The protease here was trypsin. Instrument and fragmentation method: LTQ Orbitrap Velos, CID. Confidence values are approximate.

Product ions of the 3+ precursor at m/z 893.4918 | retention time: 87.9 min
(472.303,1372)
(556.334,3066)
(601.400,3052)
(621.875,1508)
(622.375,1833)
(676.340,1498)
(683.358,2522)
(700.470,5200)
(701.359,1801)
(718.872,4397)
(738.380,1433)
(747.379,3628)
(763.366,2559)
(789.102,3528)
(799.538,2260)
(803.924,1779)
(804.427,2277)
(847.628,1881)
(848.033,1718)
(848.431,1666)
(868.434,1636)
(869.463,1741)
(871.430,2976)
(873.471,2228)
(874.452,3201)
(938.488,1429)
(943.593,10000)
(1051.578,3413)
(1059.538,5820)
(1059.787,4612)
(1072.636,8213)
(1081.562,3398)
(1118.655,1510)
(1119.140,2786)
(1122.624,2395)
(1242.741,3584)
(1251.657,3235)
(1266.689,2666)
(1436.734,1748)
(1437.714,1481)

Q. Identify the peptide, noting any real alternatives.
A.
  ALEEPLRQ[Deamidated]IAQ[Deamidated]NAGLEGSVVVQKVK - 90%

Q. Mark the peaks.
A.
943.593,y9
1072.636,y10
700.470,y6
718.872,b13²⁺
747.379,b14²⁺
1242.741,y12
789.102,y22³⁺
1051.578,b9
1251.657,b11
601.400,y5
1266.689,b24²⁺
683.358,b12²⁺
1122.624,b10
804.427,b15²⁺ M+1
799.538,y7
622.375,y12²⁺ M+1
803.924,b15²⁺
1436.734,b13
621.875,y12²⁺
738.380,b14-H2O²⁺
938.488,b8
472.303,y9²⁺